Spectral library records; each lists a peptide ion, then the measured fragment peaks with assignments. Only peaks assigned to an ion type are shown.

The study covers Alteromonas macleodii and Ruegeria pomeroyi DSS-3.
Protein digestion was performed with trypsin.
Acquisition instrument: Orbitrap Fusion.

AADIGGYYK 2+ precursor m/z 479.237
228.133 96 internal IGG
258.108 791 b3
278.113 337 internal GGY
292.165 83 y2-H2O
310.176 551 y2
343.160 155 internal DIGG
441.176 45 internal GGYY
473.239 115 y3
530.258 137 y4
587.282 999 y5
700.365 462 y6
815.395 773 y7
886.430 163 y8
ID confidence: 0.99

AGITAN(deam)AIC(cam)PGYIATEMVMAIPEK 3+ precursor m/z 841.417
155.082 61 internal PG
157.134 37 internal AI-CO
171.113 30 internal GI
173.093 44 internal TA
183.149 35 internal IP-CO
185.129 56 internal AI
187.071 34 internal AN(deam)
187.144 41 internal IT-CO
197.129 67 internal IT-H2O
199.108 57 internal PE-CO
211.144 41 internal IP
213.087 44 internal TE-H2O
215.139 47 internal IT
227.102 142 internal PE
231.097 49 internal TE
231.118 30 internal MV
242.151 39 b3
258.111 39 internal AN(deam)A
258.145 51 y2-H2O
276.158 33 y2
300.156 34 internal N(deam)AI
318.145 64 internal PGY
325.189 35 b4-H2O
343.200 41 b4
373.208 999 y3
486.294 132 y4
529.264 46 b6
557.331 51 y5
582.293 56 b7-H2O
600.291 54 b7
601.303 43 y11-H2O++
688.358 66 y6
695.378 55 b8-H2O
713.380 60 b8
787.433 51 y7
1148.569 74 y10
1190.562 68 b12
ID confidence: 0.98